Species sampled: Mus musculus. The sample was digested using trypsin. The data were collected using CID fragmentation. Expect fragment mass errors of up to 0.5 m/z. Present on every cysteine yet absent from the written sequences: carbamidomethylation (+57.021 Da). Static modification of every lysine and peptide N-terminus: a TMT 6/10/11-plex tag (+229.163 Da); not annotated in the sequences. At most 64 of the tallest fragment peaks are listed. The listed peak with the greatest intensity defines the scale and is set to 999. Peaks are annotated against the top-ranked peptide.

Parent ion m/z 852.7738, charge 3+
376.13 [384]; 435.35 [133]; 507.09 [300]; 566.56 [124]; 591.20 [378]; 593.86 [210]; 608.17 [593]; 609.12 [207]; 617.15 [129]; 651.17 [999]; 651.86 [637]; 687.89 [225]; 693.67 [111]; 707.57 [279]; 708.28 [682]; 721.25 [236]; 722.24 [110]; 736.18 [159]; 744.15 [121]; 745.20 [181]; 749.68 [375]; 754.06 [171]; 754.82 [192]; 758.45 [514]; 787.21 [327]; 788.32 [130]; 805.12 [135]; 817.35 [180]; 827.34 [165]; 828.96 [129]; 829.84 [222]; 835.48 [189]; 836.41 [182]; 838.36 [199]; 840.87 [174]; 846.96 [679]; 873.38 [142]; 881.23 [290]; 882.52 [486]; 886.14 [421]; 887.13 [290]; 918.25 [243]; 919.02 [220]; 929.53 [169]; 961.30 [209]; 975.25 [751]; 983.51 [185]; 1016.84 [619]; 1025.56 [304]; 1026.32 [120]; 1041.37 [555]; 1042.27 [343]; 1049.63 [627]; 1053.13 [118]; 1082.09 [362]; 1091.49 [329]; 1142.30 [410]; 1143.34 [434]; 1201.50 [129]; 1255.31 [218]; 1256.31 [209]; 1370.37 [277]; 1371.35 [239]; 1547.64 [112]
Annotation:
376.13,y1 +K
507.09,y2 +M
608.17,y3 +T
721.25,y4 +L
881.23,y5 +C
1041.37,y6 +C
1142.30,y7 +T
1255.31,y8 +L
1370.37,y9 +D
754.82,y10++ +H
983.51,y14++
591.20,b3 +DFV
787.21,b5 +PV
886.14,b6 +V
1049.63,b7 +Y
593.86,b8++ +H
651.17,b9++ +D
708.28,b10++ +L
758.45,b11++ +T
838.36,b12++ +C
918.25,b13++ +C
975.25,b14++ +L
1025.56,b15++ +T
1091.49,b16++ +M
745.20,y10-H2O++
1082.09,b16-H2O++
846.96,p-H2O+++
609.12,y3 M+1
722.24,y4 M+1
788.32,b5 M+1
887.13,b6 M+1
1042.27,y6 M+1
1256.31,y8 M+1
1371.35,y9 M+1
Rank 1: DFVPVVYHDLTCCLTMK (0.99)
Formula: C109[13C]8H184N24[15N]2O31S3
Calculated monoisotopic mass: 2555.2992 Da